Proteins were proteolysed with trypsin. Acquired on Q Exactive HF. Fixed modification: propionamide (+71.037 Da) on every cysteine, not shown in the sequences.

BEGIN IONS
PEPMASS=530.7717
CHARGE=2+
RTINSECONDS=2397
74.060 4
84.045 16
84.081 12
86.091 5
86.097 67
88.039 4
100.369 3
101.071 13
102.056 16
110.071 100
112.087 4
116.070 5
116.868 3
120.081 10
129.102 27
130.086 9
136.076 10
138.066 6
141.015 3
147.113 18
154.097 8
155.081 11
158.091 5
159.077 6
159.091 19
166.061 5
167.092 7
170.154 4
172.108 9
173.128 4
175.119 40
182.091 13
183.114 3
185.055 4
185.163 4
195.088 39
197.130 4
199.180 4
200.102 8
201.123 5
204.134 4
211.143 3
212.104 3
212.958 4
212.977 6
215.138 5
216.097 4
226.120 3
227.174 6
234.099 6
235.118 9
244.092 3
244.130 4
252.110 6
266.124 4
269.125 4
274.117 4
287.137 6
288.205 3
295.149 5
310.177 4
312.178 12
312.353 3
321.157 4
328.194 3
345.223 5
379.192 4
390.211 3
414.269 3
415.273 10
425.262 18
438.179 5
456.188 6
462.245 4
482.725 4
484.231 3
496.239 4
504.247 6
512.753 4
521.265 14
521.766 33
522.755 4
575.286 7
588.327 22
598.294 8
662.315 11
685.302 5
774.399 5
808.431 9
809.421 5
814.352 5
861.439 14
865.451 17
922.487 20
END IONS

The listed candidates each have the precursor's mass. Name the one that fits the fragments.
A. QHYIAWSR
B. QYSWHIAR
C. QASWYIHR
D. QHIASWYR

C.

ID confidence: almost certain, 99%
Marked peaks:
immonium Q-17 84.05
immonium L/I 86.10
a1 101.07
immonium H 110.07
immonium R-17 112.09
immonium Y 136.08
y1-17 158.09
internal AS 159.08
immonium W 159.09
a2 172.11
y1 175.12
b2-18 182.09
b2 200.10
b3-18 269.13
internal SW 274.12
b3 287.14
y2-17 295.15
y2 312.18
y5-17(2+) 379.19
y3 425.26
b4-17 456.19
p-18(2+) 521.77
y4 588.33
y5 774.40
y6 861.44